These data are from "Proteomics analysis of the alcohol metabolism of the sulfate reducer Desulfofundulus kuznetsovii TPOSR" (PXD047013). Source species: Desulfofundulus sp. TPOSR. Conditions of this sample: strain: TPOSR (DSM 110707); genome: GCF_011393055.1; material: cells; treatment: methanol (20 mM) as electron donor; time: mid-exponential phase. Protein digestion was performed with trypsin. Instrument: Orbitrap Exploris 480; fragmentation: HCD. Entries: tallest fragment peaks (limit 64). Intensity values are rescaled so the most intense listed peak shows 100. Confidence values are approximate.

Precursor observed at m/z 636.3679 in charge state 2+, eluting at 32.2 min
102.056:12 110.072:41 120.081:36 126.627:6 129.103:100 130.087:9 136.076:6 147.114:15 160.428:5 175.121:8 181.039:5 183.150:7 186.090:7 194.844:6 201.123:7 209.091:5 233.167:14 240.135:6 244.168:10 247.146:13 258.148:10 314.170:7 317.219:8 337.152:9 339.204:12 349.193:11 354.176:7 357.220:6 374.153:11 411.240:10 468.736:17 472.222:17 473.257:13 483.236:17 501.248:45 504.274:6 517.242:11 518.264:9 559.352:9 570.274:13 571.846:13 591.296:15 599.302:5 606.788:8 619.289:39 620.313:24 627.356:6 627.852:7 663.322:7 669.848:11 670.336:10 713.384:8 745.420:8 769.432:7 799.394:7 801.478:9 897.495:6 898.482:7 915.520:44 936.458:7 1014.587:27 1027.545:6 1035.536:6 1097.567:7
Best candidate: (ac)-SKVNEILEAVK (tentative, 60%); else SK(ac)VNEILEAVK (doubtful, 35%)
The peaks do not settle the modification site.
Precursor neutral mass: 1270.721 Da
Fragment annotation (best match):
102.056 12 a1
110.072 41 ?
120.081 36 ?
126.627 6 ?
129.103 100 y1-H2O
130.087 9 y1-NH3
136.076 6 ?
147.114 15 y1
160.428 5 ?
175.121 8 ?
181.039 5 ?
183.150 7 ?
186.090 7 ?
194.844 6 ?
201.123 7 ?
209.091 5 ?
233.167 14 ?
240.135 6 b2-H2O
244.168 10 ?
247.146 13 ?
258.148 10 b2
314.170 7 ?
317.219 8 y3
337.152 9 ?
339.204 12 b3-H2O
349.193 11 ?
354.176 7 ?
357.220 6 b3
374.153 11 ?
411.240 10 ?
468.736 17 ?
472.222 17 ?
473.257 13 ?
483.236 17 ?
501.248 45 ?
504.274 6 ?
517.242 11 ?
518.264 9 ?
559.352 9 y5
570.274 13 ?
571.846 13 y10(2+)
591.296 15 ?
599.302 5 ?
606.788 8 ?
619.289 39 ?
620.313 24 ?
627.356 6 p-H2O(2+)
627.852 7 p-NH3(2+)
663.322 7 ?
669.848 11 ?
670.336 10 ?
713.384 8 b6
745.420 8 ?
769.432 7 ?
799.394 7 ?
801.478 9 y7
897.495 6 y8-H2O
898.482 7 y8-NH3
915.520 44 y8
936.458 7 ?
1014.587 27 y9
1027.545 6 ?
1035.536 6 ?
1097.567 7 ?